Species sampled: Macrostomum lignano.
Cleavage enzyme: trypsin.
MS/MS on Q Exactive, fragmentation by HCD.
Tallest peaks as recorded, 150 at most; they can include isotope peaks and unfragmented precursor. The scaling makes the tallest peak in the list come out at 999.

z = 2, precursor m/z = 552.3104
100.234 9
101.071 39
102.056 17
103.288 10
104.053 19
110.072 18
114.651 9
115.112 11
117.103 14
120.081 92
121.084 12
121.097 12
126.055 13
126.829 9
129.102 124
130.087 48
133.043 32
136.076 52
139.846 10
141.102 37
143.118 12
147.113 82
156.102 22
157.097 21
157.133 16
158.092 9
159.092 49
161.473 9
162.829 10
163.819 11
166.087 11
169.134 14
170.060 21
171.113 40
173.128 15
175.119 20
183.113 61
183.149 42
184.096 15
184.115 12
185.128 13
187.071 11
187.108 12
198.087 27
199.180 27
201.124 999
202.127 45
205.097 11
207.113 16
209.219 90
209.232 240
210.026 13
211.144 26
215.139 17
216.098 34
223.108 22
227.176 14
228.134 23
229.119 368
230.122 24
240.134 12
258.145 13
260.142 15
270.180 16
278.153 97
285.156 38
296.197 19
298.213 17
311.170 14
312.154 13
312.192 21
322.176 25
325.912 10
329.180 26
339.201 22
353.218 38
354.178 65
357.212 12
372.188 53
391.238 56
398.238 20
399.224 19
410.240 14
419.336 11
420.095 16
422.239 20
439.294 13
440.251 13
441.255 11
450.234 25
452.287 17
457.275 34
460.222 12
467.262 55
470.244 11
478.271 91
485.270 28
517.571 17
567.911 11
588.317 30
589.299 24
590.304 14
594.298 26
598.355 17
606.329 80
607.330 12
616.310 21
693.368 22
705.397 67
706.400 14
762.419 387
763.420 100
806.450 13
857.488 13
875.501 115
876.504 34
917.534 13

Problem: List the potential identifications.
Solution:
1. DLIGVQSLMK [99%]

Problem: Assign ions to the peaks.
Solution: 147.113 y1, 278.153 y2, 391.238 y3, 478.271 y4, 606.329 y5, 705.397 y6, 762.419 y7, 875.501 y8, 229.119 b2, 399.224 b4, 129.102 y1-18, 130.087 y1-17, 260.142 y2-18, 588.317 y5-18, 589.299 y5-17, 857.488 y8-18, 201.124 a2, 143.118 int. IG-28, 157.097 int. GV, 171.113 int. IG, 198.087 int. QS-18, 199.180 int. LI-28, 216.098 int. QS, 227.176 int. LI, 228.134 int. VQ, 270.180 int. IGV, 285.156 int. GVQ, 311.170 int. QSL-18, 329.180 int. QSL, 372.188 int. GVQS, 398.238 int. IGVQ, 460.222 int. QSLM, 101.071 immonium Q, 104.053 immonium M, 202.127 a2 isotope, 230.122 b2 isotope, 590.304 y5-17 isotope, 607.330 y5 isotope, 706.400 y6 isotope, 763.420 y7 isotope, 876.504 y8 isotope

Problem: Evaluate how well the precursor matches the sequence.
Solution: Theory gives m/z 552.3101; the error is then +0.6 ppm.

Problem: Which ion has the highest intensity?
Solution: m/z 201.124 is identified as a2, representing the first 2 residues (DL), charge 1+, minus CO.

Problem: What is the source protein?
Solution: SH3 domain-containing protein (BOX15_Mlig018154g1, A0A267GU25), residues 811 to 820; the same sequence is also encoded elsewhere (other genes: 1).

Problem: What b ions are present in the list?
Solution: b2 and b4.